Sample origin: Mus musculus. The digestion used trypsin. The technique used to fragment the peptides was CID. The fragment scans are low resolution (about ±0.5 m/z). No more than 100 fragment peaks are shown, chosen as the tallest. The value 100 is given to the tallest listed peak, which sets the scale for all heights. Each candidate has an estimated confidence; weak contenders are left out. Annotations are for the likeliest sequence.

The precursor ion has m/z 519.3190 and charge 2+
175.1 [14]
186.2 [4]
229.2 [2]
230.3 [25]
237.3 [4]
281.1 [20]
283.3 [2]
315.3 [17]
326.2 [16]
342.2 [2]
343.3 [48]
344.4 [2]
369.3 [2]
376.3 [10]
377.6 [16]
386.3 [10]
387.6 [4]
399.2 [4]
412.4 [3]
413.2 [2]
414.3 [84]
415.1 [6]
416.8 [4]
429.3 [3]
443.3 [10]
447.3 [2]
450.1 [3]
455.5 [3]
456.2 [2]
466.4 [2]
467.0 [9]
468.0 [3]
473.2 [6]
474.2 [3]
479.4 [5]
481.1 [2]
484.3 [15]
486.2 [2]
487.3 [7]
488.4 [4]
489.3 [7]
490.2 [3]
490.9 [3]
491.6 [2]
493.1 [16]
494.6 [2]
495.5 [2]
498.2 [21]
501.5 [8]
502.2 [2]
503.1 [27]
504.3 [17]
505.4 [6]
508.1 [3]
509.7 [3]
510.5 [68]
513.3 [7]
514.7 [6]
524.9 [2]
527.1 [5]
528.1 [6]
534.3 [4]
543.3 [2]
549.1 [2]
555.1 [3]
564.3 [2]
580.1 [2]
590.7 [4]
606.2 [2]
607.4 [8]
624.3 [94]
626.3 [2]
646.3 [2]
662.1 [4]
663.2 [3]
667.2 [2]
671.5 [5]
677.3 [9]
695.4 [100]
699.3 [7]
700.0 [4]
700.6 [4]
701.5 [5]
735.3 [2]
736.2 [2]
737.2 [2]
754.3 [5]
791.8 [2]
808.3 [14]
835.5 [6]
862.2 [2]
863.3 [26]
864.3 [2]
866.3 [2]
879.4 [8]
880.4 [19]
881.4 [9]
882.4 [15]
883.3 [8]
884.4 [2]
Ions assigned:
ion	m/z
y1	175.1
a1	315.3
y3-NH3	326.2
b1 or y3	343.3
a2	386.3
b2	414.3
b2 iso1	415.1
precursor-H2O++	510.5
y6-NH3	607.4
y6	624.3
y7	695.4
Match: [+229.1629]-LAPPSPAR, 90%
Modifications: a TMT 6/10/11-plex tag on the N-terminus | Chemical formula: C44[13C]4H81N12[15N]O12 | Monoisotopic mass: 1036.6232 Da | Mass error: +0.2 ppm | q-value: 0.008 | Source protein: Liprin-alpha-3 (Ppfia3, P60469)